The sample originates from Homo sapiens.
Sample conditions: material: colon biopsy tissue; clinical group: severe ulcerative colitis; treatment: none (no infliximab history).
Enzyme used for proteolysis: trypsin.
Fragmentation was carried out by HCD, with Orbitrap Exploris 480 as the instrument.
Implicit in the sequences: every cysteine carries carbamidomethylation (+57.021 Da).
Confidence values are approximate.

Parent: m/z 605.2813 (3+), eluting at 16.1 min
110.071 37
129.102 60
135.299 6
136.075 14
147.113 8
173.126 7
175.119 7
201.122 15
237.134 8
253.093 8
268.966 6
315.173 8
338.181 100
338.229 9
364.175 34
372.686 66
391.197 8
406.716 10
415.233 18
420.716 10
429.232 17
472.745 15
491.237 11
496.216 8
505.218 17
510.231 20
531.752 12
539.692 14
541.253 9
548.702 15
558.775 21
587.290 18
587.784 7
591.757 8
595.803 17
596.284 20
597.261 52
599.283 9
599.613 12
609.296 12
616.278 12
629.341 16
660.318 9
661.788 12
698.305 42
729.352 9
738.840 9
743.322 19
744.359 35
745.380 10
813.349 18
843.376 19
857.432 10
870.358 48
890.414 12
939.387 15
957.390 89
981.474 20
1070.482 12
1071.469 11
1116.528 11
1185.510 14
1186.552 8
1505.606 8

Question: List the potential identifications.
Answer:
1) KSLYHDISGDTSGDYR: 99%

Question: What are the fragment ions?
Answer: 338.181: y2, 957.390: y9, 372.686: b6++, 597.261: y5, 870.358: y8, 698.305: y6, 110.071: immonium H, 744.359: b6, 364.175: b6-NH3++, 558.775: b10++, 510.231: y4, 843.376: y15++, 743.322: y13++, 813.349: y7, 429.232: b7++, 629.341: b5, 472.745: b8++, 939.387: y9-H2O, 201.122: int SL, 136.075: immonium Y, 1185.510: y11, 599.613: precursor-NH3+++, 1070.482: y10, 609.296: b11++, 661.788: y12++, 1116.528: b10, 420.716: b7-NH3++, 738.840: b14++, 599.283: precursor-H2O+++, 253.093: int HD, 315.173: b5++, 175.119: y1

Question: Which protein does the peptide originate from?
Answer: Annexin A11 (ANXA11, P50995), residues 479 to 494.

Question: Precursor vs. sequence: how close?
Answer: With a calculated m/z of 605.2832, the error comes to -3.2 ppm.

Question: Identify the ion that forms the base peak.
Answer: Peak m/z 338.181 -> y2: the last 2 residues (YR), charge 1+.